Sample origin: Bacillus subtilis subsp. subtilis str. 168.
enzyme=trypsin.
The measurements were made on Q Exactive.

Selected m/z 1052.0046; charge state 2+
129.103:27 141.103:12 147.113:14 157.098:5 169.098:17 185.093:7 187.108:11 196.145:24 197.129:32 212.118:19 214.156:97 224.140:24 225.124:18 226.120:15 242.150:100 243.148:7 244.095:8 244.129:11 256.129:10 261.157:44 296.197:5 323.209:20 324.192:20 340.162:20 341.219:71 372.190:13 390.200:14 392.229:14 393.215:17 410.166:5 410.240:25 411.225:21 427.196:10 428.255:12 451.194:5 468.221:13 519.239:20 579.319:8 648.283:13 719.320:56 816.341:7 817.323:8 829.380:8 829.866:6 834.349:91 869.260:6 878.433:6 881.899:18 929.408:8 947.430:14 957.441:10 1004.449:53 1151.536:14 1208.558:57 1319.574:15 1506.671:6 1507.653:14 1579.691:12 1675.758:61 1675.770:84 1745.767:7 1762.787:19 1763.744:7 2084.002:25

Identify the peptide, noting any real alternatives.
QLVSPAGNQGFGLN[+0.9840]AEEENK, confident, 99%

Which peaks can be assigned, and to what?
242.150 = b_2 | 214.156 = a_2 | 834.349 = y_7 | 341.219 = b_3 | 1675.758 = y_16 | 1208.558 = y_11 | 719.320 = y_6 | 1004.449 = y_9 | 261.157 = y_2 | 129.103 = y_1-H2O | 410.240 = b_4-H2O | 224.140 = b_2-H2O | 411.225 = b_4-NH3 | 323.209 = b_3-H2O | 519.239 = y_4 | 340.162 = int. PAGN | 324.192 = b_3-NH3 | 1762.787 = y_17 | 225.124 = b_2-NH3 | 881.899 = y_17^2+ | 169.098 = int. PA | 226.120 = int. PAG | 1319.574 = y_12-NH3 | 147.113 = y_1 | 947.430 = y_8 | 1507.653 = y_14 | 1151.536 = y_10 | 390.200 = y_3 | 372.190 = y_3-H2O | 468.221 = int. PAGNQ | 648.283 = y_5 | 141.103 = int. PA-CO | 428.255 = b_4 | 187.108 = int. VS | 244.129 = y_2-NH3 | 256.129 = int. SPA | 579.319 = b_6-NH3 | 244.095 = int. EN | 829.380 = y_16-H2O^2+ | 817.323 = y_7-NH3 | 929.408 = y_8-H2O | 243.148 = y_2-H2O | 1745.767 = y_17-NH3 | 185.093 = int. SP | 816.341 = y_7-H2O | 829.866 = y_16-NH3^2+ | 878.433 = b_9-NH3 | 157.098 = int. SP-CO

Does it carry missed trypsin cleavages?
None present.

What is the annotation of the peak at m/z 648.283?
m/z 648.283: y_5, the last 5 residues (EEENK), charge 1+.

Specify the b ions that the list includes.
b2, b3 and b4.